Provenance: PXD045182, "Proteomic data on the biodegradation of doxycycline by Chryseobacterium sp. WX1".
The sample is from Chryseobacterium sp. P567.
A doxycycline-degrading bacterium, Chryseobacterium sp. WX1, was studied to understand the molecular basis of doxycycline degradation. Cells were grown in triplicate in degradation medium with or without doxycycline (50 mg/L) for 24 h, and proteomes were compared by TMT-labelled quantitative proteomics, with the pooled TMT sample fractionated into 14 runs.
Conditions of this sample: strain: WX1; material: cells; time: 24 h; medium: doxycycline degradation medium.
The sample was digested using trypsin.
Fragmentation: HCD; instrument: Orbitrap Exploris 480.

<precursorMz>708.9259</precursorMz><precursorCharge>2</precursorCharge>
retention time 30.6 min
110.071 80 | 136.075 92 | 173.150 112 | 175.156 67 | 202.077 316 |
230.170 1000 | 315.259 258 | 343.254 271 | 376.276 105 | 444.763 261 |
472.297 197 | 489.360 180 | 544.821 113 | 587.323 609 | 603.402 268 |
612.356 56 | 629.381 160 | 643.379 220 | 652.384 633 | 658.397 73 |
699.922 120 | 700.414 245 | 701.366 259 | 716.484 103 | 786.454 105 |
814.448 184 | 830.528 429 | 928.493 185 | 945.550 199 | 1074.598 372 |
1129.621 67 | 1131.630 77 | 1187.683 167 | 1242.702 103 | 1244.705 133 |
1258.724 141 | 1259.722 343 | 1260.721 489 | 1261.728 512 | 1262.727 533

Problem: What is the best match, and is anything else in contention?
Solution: [TMT6plex]-IEN[Deamidated]NINK[TMT6plex]I, probability 99%

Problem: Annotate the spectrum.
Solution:
y2: 489.360
y3: 603.402
y4: 716.484
y5: 830.528
y6: 945.550
y7: 1074.598
b1: 343.254
b2: 472.297
b3: 587.323
b4: 701.366
b5: 814.448
b6: 928.493
b7++: 643.379
a1: 315.259
a5: 786.454
prec-H2O++: 699.922
prec-NH3++: 700.414
cleaved tag: 230.170

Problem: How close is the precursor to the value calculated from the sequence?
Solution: That is an error of -1.2 ppm, since the calculated m/z is 708.9268.

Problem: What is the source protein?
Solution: L-lysine-epsilon aminotransferase (EG352_02385, A0AAD0YTL4, Chryseobacterium indologenes), residues 434 to 441; the same sequence is also encoded elsewhere (other genes: 2).

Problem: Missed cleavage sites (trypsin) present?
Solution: It contains 1, located after K7.

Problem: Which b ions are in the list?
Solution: b1, b2, b3, b4, b5, b6 and b7.